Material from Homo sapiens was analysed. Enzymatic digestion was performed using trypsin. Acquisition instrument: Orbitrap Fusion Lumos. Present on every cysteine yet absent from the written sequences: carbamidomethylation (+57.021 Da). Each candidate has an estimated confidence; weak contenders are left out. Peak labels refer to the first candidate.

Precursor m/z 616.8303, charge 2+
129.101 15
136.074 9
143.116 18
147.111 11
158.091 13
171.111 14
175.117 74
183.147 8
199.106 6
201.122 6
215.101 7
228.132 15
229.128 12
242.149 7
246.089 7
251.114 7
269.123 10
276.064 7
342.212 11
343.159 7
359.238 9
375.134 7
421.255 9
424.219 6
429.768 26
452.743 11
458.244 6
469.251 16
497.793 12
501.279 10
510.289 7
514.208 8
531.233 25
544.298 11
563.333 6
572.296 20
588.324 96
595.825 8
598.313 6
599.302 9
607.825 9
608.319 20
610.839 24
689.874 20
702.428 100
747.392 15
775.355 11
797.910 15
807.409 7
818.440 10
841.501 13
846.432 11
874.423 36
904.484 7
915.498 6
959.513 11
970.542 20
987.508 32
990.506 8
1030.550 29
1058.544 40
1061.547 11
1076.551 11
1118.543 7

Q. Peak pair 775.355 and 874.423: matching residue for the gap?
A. The gap comes to 99.068. The residue that fits is valine (V), residue mass 99.068.

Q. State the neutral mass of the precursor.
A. 1231.646 Da. Working: subtract the proton mass 1.00728 from the m/z, then multiply by 2.

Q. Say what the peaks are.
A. 702.428 [y6], 588.324 [y10²⁺], 175.117 [y1], 1058.544 [b10], 874.423 [b8], 987.508 [b9], 1030.550 [a10], 429.768 [y7²⁺], 531.233 [b5], 608.319 [precursor-NH3²⁺], 970.542 [y8-NH3], 841.501 [y7-NH3], 158.091 [y1-NH3], 229.128 [y2-NH3], 846.432 [a8], 959.513 [a9], 342.212 [y3-NH3], 775.355 [b7], 607.825 [precursor-H2O²⁺], 359.238 [y3], 421.255 [y7-NH3²⁺], 514.208 [b5-NH3], 375.134 [b4], 246.089 [b3]

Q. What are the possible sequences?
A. GGMERPFVLAR (near certain, 99%)